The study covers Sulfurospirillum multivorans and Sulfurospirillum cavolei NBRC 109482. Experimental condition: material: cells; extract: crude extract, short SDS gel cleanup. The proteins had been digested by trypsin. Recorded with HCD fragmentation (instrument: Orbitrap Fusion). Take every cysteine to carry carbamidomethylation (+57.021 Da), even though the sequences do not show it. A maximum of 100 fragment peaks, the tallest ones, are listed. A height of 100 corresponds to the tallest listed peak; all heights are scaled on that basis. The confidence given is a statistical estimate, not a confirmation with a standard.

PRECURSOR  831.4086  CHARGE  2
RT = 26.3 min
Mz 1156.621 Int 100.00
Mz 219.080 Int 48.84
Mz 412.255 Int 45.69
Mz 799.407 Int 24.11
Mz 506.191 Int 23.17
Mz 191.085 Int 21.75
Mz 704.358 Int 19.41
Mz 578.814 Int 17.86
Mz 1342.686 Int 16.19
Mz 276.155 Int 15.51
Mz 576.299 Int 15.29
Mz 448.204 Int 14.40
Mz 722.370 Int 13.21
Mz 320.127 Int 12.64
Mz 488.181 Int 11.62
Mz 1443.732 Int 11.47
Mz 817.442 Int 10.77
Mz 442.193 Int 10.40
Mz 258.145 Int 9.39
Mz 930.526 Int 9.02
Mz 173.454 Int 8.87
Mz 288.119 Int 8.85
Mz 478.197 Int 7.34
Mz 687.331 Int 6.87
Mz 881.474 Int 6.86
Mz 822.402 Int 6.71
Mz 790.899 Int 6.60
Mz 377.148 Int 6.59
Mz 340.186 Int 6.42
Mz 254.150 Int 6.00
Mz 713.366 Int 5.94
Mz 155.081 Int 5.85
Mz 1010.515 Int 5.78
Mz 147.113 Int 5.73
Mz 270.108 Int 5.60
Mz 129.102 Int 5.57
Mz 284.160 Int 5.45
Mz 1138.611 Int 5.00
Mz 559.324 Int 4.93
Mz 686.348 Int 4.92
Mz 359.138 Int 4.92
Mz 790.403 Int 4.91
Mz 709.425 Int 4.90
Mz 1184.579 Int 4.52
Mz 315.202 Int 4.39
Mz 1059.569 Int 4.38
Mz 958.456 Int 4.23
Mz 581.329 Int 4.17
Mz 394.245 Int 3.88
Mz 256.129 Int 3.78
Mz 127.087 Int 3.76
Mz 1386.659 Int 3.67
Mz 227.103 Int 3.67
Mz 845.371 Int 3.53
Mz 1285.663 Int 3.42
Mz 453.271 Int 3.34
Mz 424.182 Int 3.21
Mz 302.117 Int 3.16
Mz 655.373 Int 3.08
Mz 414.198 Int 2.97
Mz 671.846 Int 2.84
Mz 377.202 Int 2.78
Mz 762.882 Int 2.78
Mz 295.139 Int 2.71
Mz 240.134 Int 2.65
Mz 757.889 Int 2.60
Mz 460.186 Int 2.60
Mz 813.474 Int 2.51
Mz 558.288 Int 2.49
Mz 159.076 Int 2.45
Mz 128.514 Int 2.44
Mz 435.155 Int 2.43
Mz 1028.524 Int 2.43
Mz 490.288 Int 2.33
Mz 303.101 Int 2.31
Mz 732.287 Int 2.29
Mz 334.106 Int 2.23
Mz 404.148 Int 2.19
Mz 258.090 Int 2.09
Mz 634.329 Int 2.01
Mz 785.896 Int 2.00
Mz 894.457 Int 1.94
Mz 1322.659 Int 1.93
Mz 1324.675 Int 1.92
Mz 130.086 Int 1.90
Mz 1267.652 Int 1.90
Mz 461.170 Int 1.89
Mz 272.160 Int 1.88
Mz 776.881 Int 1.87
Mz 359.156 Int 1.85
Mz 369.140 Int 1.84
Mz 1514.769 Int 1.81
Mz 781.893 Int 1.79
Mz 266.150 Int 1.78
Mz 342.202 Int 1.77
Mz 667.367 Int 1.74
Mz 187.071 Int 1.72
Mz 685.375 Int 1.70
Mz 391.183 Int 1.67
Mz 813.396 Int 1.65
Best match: M[Oxidation]ATGEPELIQKGDEK
Probability: 0.99
Other candidates: none
PTMs: oxidation on M1; Error: +2.9 ppm; Cleavages seen: 14 of 14; Protein: NosL family protein (SMUL_3232, A0AA86ARI7); Location: 1-15; Taxon: Sulfurospirillum multivorans; Neutral mass: 1660.803 Da
Fragment annotation: 129.102 = y1-H2O | 130.086 = y1-NH3 | 147.113 = y1 | 155.081 = b2-CH4SO | 159.076 = internal TG | 187.071 = internal GE | 191.085 = a2 | 219.080 = b2 | 227.103 = internal EP | 256.129 = b3-CH4SO | 258.145 = y2-H2O | 270.108 = internal TGE-H2O | 276.155 = y2 | 288.119 = internal TGE | 302.117 = b3-H2O | 320.127 = b3 | 340.186 = internal PEL | 359.138 = b4-H2O | 359.156 = internal ATGE | 377.148 = b4 | 391.183 = y3 | 442.193 = b5-CH4SO | 448.204 = y4 | 453.271 = internal PELI | 478.197 = a5 | 488.181 = b5-H2O | 506.191 = b5 | 558.288 = y5-H2O | 576.299 = y5 | 578.814 = y10^2 | 581.329 = internal PELIQ | 634.329 = y11-H2O^2 | 671.846 = y12^2 | 686.348 = y6-H2O | 687.331 = y6-NH3 | 704.358 = y6 | 709.425 = internal PELIQK | 713.366 = y13-H2O^2 | 722.370 = y13^2 | 732.287 = b7 | 757.889 = y14^2 | 799.407 = prec-CH4SO^2 | 817.442 = y7 | 822.402 = prec-H2O^2 | 845.371 = b8 | 894.457 = b9-CH4SO | 930.526 = y8 | 958.456 = b9 | 1059.569 = y9 | 1138.611 = y10-H2O | 1156.621 = y10 | 1267.652 = y11-H2O | 1285.663 = y11 | 1322.659 = b13-CH4SO | 1324.675 = y12-H2O | 1342.686 = y12 | 1386.659 = b13 | 1443.732 = y13 | 1514.769 = y14